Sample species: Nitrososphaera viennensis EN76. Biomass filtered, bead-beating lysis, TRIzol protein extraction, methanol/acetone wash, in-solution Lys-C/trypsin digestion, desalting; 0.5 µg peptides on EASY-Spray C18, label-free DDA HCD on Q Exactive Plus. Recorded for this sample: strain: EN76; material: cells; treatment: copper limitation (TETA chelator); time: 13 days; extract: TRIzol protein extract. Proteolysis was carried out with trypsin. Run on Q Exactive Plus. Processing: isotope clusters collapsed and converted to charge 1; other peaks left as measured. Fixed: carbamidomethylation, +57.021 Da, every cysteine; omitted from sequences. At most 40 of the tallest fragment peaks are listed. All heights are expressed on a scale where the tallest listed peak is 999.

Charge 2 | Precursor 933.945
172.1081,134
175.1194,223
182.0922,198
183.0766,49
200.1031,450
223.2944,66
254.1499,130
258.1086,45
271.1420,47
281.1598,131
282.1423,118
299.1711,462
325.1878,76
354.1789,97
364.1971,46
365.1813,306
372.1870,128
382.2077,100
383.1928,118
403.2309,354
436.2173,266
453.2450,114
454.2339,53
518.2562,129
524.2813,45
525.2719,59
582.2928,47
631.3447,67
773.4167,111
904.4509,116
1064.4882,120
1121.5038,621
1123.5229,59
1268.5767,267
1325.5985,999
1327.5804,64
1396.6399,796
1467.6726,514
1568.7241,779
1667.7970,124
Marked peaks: 172.1081 = a2, 175.1194 = y1, 182.0922 = b2-H2O, 183.0766 = b2-NH3, 200.1031 = b2, 281.1598 = b3-H2O, 282.1423 = b3-NH3, 299.1711 = b3, 382.2077 = b4-H2O, 383.1928 = b4-NH3, 403.2309 = y3, 453.2450 = b5-H2O, 454.2339 = b5-NH3, 518.2562 = y4, 524.2813 = b6-H2O, 525.2719 = b6-NH3, 582.2928 = b7-NH3, 631.3447 = y5, 773.4167 = y7, 904.4509 = y8, 1064.4882 = y9, 1121.5038 = y10, 1268.5767 = y11, 1325.5985 = y12, 1396.6399 = y13, 1467.6726 = y14, 1568.7241 = y15, 1667.7970 = y16
Best hit: QAVTAAGFGCMAAIDVER (prob. 0.99)
Calculated monoisotopic mass: 1865.8764 Da
Matched intensity: 85%
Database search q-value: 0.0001
Source protein: Thioredoxin reductase (trxB, A0A060HHJ1)
Neutral mass: 1865.875 Da
Order not shown by the fragments: Q1-A2, V16-E17